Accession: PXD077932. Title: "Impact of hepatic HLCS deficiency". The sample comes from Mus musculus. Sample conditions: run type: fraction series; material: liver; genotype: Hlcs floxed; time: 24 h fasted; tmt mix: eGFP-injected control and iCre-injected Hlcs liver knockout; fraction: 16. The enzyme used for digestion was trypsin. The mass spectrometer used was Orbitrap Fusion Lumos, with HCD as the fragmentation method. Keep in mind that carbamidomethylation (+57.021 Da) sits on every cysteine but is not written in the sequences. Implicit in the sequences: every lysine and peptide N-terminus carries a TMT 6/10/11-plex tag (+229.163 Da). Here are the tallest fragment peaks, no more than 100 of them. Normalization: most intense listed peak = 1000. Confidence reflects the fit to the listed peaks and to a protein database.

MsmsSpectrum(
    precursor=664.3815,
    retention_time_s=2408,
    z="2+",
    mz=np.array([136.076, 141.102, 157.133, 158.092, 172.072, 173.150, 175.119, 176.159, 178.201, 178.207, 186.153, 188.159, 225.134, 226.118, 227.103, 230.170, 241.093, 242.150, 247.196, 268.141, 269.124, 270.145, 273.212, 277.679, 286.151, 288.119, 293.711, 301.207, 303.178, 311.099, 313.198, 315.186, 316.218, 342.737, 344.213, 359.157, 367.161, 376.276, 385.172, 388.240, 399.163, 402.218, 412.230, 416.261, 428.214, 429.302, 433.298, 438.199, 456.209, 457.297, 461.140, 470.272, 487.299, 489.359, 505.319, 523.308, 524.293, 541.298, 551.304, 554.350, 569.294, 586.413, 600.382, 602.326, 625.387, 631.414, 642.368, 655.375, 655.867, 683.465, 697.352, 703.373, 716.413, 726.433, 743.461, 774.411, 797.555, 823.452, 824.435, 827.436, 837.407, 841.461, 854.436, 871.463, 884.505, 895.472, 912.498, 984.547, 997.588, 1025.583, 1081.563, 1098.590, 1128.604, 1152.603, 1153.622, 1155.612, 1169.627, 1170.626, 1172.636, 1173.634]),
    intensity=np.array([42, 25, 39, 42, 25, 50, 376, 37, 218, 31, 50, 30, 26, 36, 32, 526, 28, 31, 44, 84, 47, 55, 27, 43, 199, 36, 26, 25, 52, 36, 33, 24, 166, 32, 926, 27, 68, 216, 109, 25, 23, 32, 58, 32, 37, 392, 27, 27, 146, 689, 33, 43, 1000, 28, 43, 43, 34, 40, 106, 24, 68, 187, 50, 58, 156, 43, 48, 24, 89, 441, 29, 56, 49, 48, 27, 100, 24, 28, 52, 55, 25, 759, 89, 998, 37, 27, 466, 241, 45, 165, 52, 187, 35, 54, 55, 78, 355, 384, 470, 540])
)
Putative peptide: NLPATDAIQR
How sure: 99%
Modified residues: only the fixed ones | Monoisotopic mass: 1326.7459 Da | Matched intensity: 62% | Bond coverage: 9 of 9 | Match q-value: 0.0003
Peak labels: y1 +R at 175.119 | y2 +Q at 303.178 | y3 +I at 416.261 | y4 +A at 487.299 | y5 +D at 602.326 | y6 +T at 703.373 | y7 +A at 774.411 | y8 +P at 871.463 | y9 +L at 984.547 | b1 +N at 344.213 | b2 +L at 457.297 | b3 +P at 554.350 | b4 +A at 625.387 | b5 +T at 726.433 | b6 +D at 841.461 | b7 +A at 912.498 | b8 +I at 1025.583 | y1-NH3 at 158.092 | y2-NH3 at 286.151 | y4-NH3 at 470.272 | y8-NH3 at 854.436 | b6-H2O at 823.452 | b6-NH3 at 824.435 | b7-NH3 at 895.472 | a1 at 316.218 | a2 at 429.302 | a7 at 884.505 | a8 at 997.588 | parent-H2O++ at 655.375 | parent-NH3++ at 655.867 | internal IQ at 242.150 | internal PAT at 270.145 | internal ATD at 288.119 | internal ATDA at 359.157 | internal PATD at 385.172 | internal DAIQ at 428.214 | internal PATDA at 456.209 | internal PATDAI at 569.294 | tag ion at 230.170